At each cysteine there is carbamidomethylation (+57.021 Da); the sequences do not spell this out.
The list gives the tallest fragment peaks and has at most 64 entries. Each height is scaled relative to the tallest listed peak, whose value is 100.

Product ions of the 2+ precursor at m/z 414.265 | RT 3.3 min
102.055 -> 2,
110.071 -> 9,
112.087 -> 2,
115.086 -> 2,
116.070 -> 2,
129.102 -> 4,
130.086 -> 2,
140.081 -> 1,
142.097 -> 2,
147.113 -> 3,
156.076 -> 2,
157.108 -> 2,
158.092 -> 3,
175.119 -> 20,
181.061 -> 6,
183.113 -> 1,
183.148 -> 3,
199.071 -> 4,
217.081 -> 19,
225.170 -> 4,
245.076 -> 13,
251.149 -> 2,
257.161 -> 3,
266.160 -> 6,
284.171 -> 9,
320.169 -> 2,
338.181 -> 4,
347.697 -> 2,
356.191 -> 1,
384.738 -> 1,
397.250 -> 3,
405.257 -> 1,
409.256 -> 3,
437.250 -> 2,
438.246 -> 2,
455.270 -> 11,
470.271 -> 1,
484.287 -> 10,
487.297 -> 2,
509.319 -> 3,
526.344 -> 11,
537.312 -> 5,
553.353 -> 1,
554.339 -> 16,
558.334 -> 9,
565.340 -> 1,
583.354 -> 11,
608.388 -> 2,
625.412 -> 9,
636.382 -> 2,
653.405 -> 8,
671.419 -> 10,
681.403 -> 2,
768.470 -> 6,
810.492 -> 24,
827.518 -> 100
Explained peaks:
112.087,imm(R-NH3)
157.108,y1-H2O
158.092,y1-NH3
175.119,y1
257.161,y2-NH3
405.257,prec-H2O^2+
438.246,b4-NH3
455.270,b4
470.271,y4-NH3
487.297,y4
526.344,a5
537.312,b5-NH3
554.339,b5
558.334,y5
625.412,a6
636.382,b6-NH3
653.405,b6
671.419,y6
827.518,prec
Match: RLANVVR 99%
Intensity explained: 55%; Order taken from the database: none

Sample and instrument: Enzymatic digestion was performed using trypsin. Data acquired on Orbitrap Fusion Lumos.